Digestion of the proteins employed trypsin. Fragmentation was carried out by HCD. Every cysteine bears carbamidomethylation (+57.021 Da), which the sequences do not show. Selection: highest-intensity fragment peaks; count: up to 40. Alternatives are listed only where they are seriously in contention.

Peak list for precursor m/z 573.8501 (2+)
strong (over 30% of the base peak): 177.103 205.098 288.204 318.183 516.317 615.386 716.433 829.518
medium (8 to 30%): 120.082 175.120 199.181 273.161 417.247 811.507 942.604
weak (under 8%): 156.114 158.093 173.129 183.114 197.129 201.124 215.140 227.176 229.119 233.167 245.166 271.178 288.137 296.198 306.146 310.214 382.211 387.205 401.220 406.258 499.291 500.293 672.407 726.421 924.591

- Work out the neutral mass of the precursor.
  Take the m/z, subtract 1.00728, multiply what remains by 2, and you get 1145.686 Da.

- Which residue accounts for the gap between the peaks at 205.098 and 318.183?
  That is a gap of 113.085, so it matches leucine or isoleucine (L/I) (residue mass 113.084).

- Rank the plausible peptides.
    GFILTVVELR (confidence 99%)

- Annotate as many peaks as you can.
  120.08 = immonium F, 158.09 = y1-NH3, 173.13 = internal TV-CO, 175.12 = y1, 177.10 = a2, 183.11 = internal TV-H2O, 197.13 = internal LT-H2O, 199.18 = internal IL-CO, 201.12 = internal TV, 205.10 = b2, 215.14 = internal LT, 227.18 = internal IL, 229.12 = internal VE, 271.18 = y2-NH3, 288.20 = y2, 318.18 = b3, 406.26 = y7-H2O^2, 417.25 = y3, 499.29 = y4-NH3, 516.32 = y4, 615.39 = y5, 716.43 = y6, 811.51 = y7-H2O, 829.52 = y7, 924.59 = y8-H2O, 942.60 = y8

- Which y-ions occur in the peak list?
  y1, y2, y3, y4, y5, y6, y7 and y8.